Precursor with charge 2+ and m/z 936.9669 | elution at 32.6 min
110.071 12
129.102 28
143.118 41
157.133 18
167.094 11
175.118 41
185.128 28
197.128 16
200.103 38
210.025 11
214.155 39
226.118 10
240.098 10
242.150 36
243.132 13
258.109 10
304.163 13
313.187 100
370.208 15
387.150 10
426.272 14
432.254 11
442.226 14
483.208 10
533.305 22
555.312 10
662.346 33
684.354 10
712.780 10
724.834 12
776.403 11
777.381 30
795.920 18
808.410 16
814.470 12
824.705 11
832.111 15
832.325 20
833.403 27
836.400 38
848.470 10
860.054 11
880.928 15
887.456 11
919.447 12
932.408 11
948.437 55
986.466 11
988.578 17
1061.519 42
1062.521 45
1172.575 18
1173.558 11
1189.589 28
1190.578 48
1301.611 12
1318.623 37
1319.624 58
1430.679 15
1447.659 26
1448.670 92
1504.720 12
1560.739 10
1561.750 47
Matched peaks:
313.187 → b3
1319.624 → y10 13C
948.437 → y7
1062.521 → y8 13C
1061.519 → y8
175.118 → y1
836.400 → y13-NH3^2
1318.623 → y10
185.128 → b2
1189.589 → y9
833.403 → y6
1447.659 → y11
533.305 → y4
157.133 → a2
426.272 → b4
442.226 → internal-AQLE
304.163 → y2
1301.611 → y10-NH3
432.254 → y3
555.312 → b5
1560.739 → y12
684.354 → b6
387.150 → internal-EEQ
Assignment: IAQLEEQLDNE[Carbamidomethyl]TKER
How sure: 40%
Close rivals: IAQLEEQLD[Carbamidomethyl]NETKER, 20%
Too few site-determining ions to place the modification firmly.
Measured neutral mass: 1871.919 Da

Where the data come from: Sample organism: Mus musculus. Proteolytic enzyme: trypsin. Instrument = Orbitrap Eclipse; fragmentation = HCD.